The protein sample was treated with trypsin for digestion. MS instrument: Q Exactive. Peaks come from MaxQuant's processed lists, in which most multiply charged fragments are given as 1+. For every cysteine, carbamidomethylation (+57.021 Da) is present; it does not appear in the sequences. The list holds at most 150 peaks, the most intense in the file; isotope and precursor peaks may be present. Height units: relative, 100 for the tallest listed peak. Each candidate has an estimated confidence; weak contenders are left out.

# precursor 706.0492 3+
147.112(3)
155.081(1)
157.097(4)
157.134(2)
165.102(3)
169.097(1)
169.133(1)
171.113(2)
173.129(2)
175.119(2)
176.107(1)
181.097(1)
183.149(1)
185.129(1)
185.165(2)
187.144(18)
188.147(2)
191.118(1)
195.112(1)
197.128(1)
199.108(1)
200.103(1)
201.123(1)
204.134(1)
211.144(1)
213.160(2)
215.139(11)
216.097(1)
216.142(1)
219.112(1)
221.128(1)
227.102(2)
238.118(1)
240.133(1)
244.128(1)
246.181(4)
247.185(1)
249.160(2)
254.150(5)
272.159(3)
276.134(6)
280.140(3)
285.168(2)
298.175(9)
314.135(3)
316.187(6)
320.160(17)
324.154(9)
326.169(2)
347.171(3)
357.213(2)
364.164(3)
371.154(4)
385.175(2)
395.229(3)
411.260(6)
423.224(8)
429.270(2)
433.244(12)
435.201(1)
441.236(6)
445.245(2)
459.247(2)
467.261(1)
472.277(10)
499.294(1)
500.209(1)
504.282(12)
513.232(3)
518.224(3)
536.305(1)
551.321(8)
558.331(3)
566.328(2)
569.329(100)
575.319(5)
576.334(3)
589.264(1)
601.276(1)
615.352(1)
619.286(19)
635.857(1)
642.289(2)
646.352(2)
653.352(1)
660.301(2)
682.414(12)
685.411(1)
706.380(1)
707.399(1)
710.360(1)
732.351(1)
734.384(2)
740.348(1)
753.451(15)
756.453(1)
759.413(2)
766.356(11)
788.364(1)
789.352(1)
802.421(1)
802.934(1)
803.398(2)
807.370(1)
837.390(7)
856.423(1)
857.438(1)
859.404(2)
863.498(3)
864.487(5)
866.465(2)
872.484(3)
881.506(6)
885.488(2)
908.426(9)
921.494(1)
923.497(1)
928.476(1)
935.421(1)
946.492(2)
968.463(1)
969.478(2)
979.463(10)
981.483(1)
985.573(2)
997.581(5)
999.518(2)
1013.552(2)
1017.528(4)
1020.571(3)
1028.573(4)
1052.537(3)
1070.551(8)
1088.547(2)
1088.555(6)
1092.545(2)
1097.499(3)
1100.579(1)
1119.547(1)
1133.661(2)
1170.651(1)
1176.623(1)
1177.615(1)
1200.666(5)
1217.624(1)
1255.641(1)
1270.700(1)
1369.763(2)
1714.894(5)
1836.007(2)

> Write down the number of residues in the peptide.
A total of 20 residues.

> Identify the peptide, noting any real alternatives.
TLTLFGPTDAAFQAIPPEVK
P(correct): 99%

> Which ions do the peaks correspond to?
- 147.112: y1
- 155.081: internal-GP
- 157.134: internal-AI-CO
- 171.113: internal-PT-CO
- 181.097: internal-PT-H2O
- 183.149: internal-IP-CO
- 185.129: internal-AI
- 187.144: a2
- 188.147: a2 isotope
- 191.118: internal-AF-CO
- 195.112: internal-PP
- 197.128: b2-H2O
- 199.108: internal-PT
- 200.103: internal-QA
- 211.144: internal-IP
- 215.139: b2
- 216.142: b2 isotope
- 219.112: internal-AF
- 227.102: internal-PE
- 246.181: y2
- 247.185: y2 isotope
- 276.134: internal-FQ
- 285.168: y5++
- 298.175: b3-H2O
- 314.135: internal-PTD
- 316.187: b3
- 324.154: internal-PPE
- 326.169: internal-PEV
- 347.171: internal-AFQ
- 357.213: y3-H2O
- 371.154: internal-GPTD
- 411.260: b4-H2O
- 423.224: internal-PPEV
- 429.270: b4
- 472.277: y4
- 551.321: y5-H2O
- 558.331: b5-H2O
- 569.329: y5
- 576.334: b5
- 615.352: b6-H2O
- 682.414: y6
- 753.451: y7
- 863.498: y8-H2O
- 864.487: y8-NH3
- 881.506: y8
- 928.476: b9-H2O
- 946.492: b9
- 999.518: b10-H2O
- 1017.528: b10
- 1028.573: y9
- 1070.551: b11-H2O
- 1088.555: b11
- 1170.651: y11
- 1217.624: b12-H2O

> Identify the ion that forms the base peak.
Ion: y5. m/z: 569.329. Corresponds to the last 5 residues (PPEVK), charge 1+.

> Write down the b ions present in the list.
b2, b3, b4, b5, b9, b10 and b11.